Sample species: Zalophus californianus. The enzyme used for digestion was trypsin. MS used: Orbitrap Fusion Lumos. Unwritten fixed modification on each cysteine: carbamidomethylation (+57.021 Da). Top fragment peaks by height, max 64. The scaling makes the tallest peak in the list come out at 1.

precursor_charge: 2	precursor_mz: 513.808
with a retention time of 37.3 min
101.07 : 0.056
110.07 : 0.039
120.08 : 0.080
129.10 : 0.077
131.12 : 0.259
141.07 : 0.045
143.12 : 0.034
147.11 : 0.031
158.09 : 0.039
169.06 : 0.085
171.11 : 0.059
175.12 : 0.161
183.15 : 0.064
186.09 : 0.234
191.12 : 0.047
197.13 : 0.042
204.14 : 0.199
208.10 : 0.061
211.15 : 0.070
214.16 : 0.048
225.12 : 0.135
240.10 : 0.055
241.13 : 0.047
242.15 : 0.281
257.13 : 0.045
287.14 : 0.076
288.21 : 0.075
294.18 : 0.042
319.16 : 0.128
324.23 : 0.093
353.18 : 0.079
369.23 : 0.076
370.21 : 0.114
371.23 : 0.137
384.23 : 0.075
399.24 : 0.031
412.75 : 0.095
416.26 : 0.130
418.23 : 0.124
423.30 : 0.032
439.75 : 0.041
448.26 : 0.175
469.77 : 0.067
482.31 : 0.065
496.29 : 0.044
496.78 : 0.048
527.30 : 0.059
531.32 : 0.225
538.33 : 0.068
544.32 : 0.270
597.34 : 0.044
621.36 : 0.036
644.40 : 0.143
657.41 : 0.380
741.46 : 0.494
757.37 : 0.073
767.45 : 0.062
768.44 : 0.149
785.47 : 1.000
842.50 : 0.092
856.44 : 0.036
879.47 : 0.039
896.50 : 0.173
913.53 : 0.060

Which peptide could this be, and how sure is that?
* LQQLQQLR	0.99

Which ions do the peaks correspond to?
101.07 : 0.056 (immonium Q)
110.07 : 0.039 (?)
120.08 : 0.080 (?)
129.10 : 0.077 (?)
131.12 : 0.259 (?)
141.07 : 0.045 (?)
143.12 : 0.034 (?)
147.11 : 0.031 (?)
158.09 : 0.039 (y1-NH3)
169.06 : 0.085 (?)
171.11 : 0.059 (?)
175.12 : 0.161 (y1)
183.15 : 0.064 (?)
186.09 : 0.234 (?)
191.12 : 0.047 (?)
197.13 : 0.042 (?)
204.14 : 0.199 (?)
208.10 : 0.061 (?)
211.15 : 0.070 (?)
214.16 : 0.048 (a2)
225.12 : 0.135 (b2-NH3)
240.10 : 0.055 (?)
241.13 : 0.047 (?)
242.15 : 0.281 (b2)
257.13 : 0.045 (internal-QQ)
287.14 : 0.076 (?)
288.21 : 0.075 (y2)
294.18 : 0.042 (?)
319.16 : 0.128 (?)
324.23 : 0.093 (?)
353.18 : 0.079 (b3-NH3)
369.23 : 0.076 (?)
370.21 : 0.114 (b3)
371.23 : 0.137 (?)
384.23 : 0.075 (?)
399.24 : 0.031 (y3-NH3)
412.75 : 0.095 (?)
416.26 : 0.130 (y3)
418.23 : 0.124 (?)
423.30 : 0.032 (?)
439.75 : 0.041 (?)
448.26 : 0.175 (?)
469.77 : 0.067 (?)
482.31 : 0.065 (?)
496.29 : 0.044 (?)
496.78 : 0.048 (?)
527.30 : 0.059 (y4-NH3)
531.32 : 0.225 (?)
538.33 : 0.068 (?)
544.32 : 0.270 (y4)
597.34 : 0.044 (?)
621.36 : 0.036 (?)
644.40 : 0.143 (?)
657.41 : 0.380 (y5)
741.46 : 0.494 (?)
757.37 : 0.073 (?)
767.45 : 0.062 (?)
768.44 : 0.149 (y6-NH3)
785.47 : 1.000 (y6)
842.50 : 0.092 (?)
856.44 : 0.036 (?)
879.47 : 0.039 (?)
896.50 : 0.173 (y7-NH3)
913.53 : 0.060 (y7)
Likely also present: ANTPILVDGK/2 at m/z 514.29, with y1 147.11, b2 186.09, y2 204.14, b3 287.14, y3 319.16, y4 418.23, y5 531.32, y6 644.40, y7 741.46, y8 842.50